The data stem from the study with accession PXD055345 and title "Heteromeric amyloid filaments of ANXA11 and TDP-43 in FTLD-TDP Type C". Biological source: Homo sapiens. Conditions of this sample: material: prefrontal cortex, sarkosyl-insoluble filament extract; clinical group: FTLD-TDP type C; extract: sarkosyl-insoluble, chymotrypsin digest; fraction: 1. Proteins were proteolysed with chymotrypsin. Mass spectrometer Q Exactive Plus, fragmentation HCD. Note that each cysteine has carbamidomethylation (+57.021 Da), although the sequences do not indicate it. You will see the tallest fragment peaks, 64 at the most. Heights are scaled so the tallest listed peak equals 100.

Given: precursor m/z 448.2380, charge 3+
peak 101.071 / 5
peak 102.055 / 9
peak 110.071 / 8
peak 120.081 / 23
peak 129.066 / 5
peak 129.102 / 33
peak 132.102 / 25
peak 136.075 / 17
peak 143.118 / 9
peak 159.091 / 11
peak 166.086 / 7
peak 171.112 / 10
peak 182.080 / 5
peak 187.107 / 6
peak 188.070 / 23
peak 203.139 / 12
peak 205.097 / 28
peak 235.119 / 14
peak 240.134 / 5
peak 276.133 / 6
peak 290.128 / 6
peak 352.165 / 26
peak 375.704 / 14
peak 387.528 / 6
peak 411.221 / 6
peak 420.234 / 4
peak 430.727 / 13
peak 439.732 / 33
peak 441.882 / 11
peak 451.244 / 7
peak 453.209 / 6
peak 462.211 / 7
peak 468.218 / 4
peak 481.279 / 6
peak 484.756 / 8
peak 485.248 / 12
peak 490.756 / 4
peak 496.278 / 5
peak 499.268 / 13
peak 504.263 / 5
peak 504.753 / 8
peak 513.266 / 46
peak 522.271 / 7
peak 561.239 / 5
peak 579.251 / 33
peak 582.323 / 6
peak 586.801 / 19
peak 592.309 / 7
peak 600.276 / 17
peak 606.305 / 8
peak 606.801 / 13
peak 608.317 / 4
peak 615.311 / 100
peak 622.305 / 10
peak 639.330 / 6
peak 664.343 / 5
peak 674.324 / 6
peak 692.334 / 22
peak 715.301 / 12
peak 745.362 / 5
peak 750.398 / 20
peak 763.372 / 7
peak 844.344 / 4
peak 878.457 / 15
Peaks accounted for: imm. Q at 101.071; imm. H at 110.071; imm. F at 120.081; a2 at 143.118; imm. W at 159.091; b2 at 171.112; y1 at 205.097; y2 at 352.165; y6²⁺ at 451.244; y3-H2O at 462.211; b9²⁺ at 496.278; y9²⁺ at 586.801; y10-H2O²⁺ at 606.305; y10-NH3²⁺ at 606.801; y4 at 608.317; y10²⁺ at 615.311
Peptide matches:
- LGGVDRHKQFW (prob. 99%)
Chemical formula: C62H91N19O15
Share of listed intensity explained: 34%
Bond coverage: 6 of 10
From protein: ADP/ATP translocase 1 (SLC25A4, P12235)
Residues: 100-110
Measured neutral mass: 1341.692 Da